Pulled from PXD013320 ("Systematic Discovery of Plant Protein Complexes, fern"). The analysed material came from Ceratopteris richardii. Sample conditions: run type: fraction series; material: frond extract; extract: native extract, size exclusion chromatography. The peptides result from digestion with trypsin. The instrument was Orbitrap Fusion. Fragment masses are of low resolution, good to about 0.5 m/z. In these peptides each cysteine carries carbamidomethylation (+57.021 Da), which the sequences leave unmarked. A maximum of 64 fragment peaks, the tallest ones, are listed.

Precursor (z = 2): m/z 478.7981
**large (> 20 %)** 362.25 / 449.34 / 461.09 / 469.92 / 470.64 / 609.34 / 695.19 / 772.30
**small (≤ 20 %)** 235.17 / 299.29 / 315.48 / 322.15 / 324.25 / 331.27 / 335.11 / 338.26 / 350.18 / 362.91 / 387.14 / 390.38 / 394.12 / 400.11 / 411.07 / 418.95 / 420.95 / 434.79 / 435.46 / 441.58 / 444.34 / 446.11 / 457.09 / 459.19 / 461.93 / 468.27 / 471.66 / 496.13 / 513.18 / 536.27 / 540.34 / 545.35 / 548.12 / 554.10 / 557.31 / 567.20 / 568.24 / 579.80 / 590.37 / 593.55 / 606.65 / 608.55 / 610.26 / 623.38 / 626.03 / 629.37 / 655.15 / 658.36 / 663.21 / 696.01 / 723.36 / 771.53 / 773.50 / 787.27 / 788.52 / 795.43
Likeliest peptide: GQLTGIIVR (probable)
Chemical formula: C42H77N13O12; Theoretical neutral mass: 955.5815 Da; Precursor error: +0.2 ppm; Taxon: Ceratopteris richardii; Order taken from the database: G1-Q2, I7-R9
Fragment assignments: 387.14: y3 | 557.31: y5 | 658.36: y6 | 771.53: y7 | 299.29: b3 | 400.11: b4 | 457.09: b5 | 540.34: y5-NH3 | 469.92: parent-H2O 2+ | 470.64: parent-NH3 2+